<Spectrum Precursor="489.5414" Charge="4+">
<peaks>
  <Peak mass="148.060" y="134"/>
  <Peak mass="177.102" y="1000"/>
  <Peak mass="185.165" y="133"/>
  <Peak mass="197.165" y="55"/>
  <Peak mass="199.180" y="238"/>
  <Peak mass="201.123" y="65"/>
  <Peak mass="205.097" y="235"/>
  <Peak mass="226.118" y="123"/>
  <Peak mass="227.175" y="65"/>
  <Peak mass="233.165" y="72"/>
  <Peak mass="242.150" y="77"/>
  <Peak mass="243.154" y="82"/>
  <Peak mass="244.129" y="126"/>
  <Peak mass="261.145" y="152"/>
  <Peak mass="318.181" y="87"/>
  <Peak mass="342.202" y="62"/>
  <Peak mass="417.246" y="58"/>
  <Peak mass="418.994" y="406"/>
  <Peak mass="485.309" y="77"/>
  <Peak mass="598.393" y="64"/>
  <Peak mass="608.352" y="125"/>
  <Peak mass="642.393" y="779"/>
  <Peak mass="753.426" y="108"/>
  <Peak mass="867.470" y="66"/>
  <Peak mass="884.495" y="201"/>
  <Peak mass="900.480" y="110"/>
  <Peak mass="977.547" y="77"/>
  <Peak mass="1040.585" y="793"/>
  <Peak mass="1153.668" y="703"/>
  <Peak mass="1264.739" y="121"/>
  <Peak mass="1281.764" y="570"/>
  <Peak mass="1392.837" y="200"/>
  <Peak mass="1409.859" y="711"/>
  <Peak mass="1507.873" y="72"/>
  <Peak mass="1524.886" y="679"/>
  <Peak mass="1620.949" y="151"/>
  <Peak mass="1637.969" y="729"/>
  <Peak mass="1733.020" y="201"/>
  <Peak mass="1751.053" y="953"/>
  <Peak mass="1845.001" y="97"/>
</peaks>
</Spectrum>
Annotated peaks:
- y1 +E, 148.060
- y2 +I, 261.145
- y3 +R, 417.246
- y5 +PK, 642.393
- y7 +NQ, 884.495
- y9 +GV, 1040.585
- y10 +I, 1153.668
- y11 +K, 1281.764
- y12 +K, 1409.859
- y13 +D, 1524.886
- y14 +L, 1637.969
- y15 +L, 1751.053
- b2 +GF, 205.097
- b3 +L, 318.181
- y6-17, 753.426
- y7-17, 867.470
- y11-17, 1264.739
- y12-17, 1392.837
- y14-17, 1620.949
- a2, 177.102
- internal-LL-28, 199.180
- internal-QP, 226.118
- internal-LL, 227.175
- internal-DK, 244.129
- internal-LLD, 342.202
- internal-LDKK, 485.309
Peptide call: GFLLDKKIGVNQPKRIE
Confidence in the match: 0.99
Mods: none
Elemental formula: C89H151N25O24
Error: +0.1 ppm
Bond coverage: 12 of 16
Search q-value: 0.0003
Species: Homo sapiens

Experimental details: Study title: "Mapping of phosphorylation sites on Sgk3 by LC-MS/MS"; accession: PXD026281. The origin of the sample is Homo sapiens. Affinity- and ion-exchange-purified Sgk3 was reduced, alkylated with iodoacetamide, digested with GluC in urea/ammonium bicarbonate, and desalted on C18 stagetips. Nano-LC on a C18 column with a 60 min gradient, then data-dependent HCD on a Q Exactive HF or HF-X. The sample: strain: HEK 293T cells (expression host); material: purified recombinant Sgk3 protein; extract: GluC digest. Protein cleavage by Glu-C. The software merged each recognised isotope cluster into one peak at charge 1.